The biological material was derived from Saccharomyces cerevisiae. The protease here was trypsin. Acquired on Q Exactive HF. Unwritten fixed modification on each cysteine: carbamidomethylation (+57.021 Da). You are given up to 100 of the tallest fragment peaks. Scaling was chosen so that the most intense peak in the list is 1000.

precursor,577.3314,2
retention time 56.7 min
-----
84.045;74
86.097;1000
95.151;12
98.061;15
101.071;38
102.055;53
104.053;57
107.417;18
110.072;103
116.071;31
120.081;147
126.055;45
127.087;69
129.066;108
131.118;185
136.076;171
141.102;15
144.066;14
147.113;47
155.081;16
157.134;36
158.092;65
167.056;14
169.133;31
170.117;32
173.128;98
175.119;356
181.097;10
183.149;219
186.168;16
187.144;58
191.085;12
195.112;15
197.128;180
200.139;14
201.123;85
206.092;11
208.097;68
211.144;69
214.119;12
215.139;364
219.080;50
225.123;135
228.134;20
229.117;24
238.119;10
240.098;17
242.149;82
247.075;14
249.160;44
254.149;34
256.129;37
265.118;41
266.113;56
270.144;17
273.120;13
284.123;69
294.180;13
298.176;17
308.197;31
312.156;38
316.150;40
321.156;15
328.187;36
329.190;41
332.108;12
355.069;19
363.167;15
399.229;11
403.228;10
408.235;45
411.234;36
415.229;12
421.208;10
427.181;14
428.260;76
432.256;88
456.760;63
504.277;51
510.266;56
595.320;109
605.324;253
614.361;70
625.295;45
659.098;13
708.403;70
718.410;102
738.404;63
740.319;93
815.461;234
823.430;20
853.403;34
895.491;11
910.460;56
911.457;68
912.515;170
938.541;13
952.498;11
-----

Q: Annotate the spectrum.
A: 175.119 y1; 403.228 y3; 504.277 y4; 605.324 y5; 718.410 y6; 815.461 y7; 408.235 y7++; 912.515 y8; 456.760 y8++; 242.149 b2; 158.092 y1-NH3; 273.120 y2-NH3; 399.229 y7-H2O++; 895.491 y8-NH3; 225.123 b2-NH3; 308.197 internal-PPI; 84.045 imm. Q-NH3; 86.097 imm. L/I; 101.071 imm. Q

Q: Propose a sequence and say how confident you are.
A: LQPPITTLDR
Assignment confidence: 0.99

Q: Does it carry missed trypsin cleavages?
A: Zero.

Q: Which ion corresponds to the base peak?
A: Peak m/z 86.097 -> imm. L/I: the immonium ion of leucine or isoleucine.

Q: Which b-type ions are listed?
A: b2.